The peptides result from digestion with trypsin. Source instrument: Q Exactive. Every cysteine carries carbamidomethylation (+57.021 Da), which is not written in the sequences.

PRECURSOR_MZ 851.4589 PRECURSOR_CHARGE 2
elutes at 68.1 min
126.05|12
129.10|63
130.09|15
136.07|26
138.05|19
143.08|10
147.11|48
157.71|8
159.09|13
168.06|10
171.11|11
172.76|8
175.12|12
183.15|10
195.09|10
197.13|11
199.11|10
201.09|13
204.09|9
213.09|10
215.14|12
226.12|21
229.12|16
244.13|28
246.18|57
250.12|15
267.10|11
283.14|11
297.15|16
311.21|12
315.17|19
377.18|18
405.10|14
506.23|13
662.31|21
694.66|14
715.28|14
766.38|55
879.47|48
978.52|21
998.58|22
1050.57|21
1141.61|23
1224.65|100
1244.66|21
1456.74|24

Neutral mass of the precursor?
1700.903 Da = 2 × (m/z − 1.00728).

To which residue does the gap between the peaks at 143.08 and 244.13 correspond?
For a gap of 101.05, the match is threonine (T), with residue mass 101.05.

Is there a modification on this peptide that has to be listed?
No reportable modification.

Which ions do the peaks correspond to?
129.10 y1-18 | 130.09 y1-17 | 136.07 Imm-Y | 143.08 b2 | 147.11 y1 | 195.09 internal-GH | 197.13 internal-TI-18 | 215.14 internal-TI | 226.12 b3-18 | 244.13 b3 | 246.18 y2 | 766.38 b8 | 879.47 b9 | 1050.57 y9 | 1141.61 b11 | 1224.65 b12-18 | 1244.66 y11 | 1456.74 b14

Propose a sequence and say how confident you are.
AATITGHNIVYTVDVK, probability 0.99

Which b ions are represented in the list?
b2, b3, b8, b9, b11 and b14.

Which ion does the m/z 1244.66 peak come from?
At m/z 1244.66: y11, corresponding to the last 11 residues (GHNIVYTVDVK), charge 1+.

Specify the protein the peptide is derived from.
ABCG2 (MEDL_34589, A0A8S3SMD3), residues 33 to 48 (not unique: other genes encoding it, 1).

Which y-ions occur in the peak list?
y1, y2, y9 and y11.